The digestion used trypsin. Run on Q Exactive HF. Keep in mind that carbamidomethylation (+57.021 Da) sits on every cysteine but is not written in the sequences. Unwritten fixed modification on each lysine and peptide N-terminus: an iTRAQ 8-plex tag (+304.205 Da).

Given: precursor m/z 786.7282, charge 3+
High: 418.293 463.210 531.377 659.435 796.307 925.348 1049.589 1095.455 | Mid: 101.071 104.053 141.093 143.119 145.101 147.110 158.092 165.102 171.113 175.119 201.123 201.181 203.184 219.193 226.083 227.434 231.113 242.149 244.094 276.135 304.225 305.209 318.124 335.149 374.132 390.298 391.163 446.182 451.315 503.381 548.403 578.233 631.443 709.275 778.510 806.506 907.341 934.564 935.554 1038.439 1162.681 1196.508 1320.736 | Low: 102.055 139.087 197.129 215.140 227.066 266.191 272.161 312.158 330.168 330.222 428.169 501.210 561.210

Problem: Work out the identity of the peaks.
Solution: 101.071 is imm. Q, 102.055 is imm. E, 104.053 is imm. M, 143.119 is internal GI-28, 158.092 is y1-17, 171.113 is internal GI, 175.119 is y1, 197.129 is internal LT-18, 215.140 is internal LT, 242.149 is internal LQ, 244.094 is internal QD, 272.161 is internal LTG, 276.135 is internal QF, 318.124 is y2-17, 330.168 is internal DLT, 335.149 is y2, 390.298 is a1, 391.163 is internal FQD, 418.293 is b1, 446.182 is y3-17, 463.210 is y3, 503.381 is a2, 531.377 is b2, 561.210 is y4-17, 578.233 is y4, 631.443 is a3, 659.435 is b3, 709.275 is y5, 778.510 is a4, 796.307 is y6, 806.506 is b4, 907.341 is y7-18, 925.348 is y7, 934.564 is b5, 1038.439 is y8, 1049.589 is b6, 1095.455 is y9, 1162.681 is b7, 1196.508 is y10, 1320.736 is b9

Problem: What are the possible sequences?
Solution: LLQFQDLTGIESMDQCR
Conf.: 99%

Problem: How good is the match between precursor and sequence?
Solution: Theoretical m/z = 786.7294, thus error = -1.5 ppm.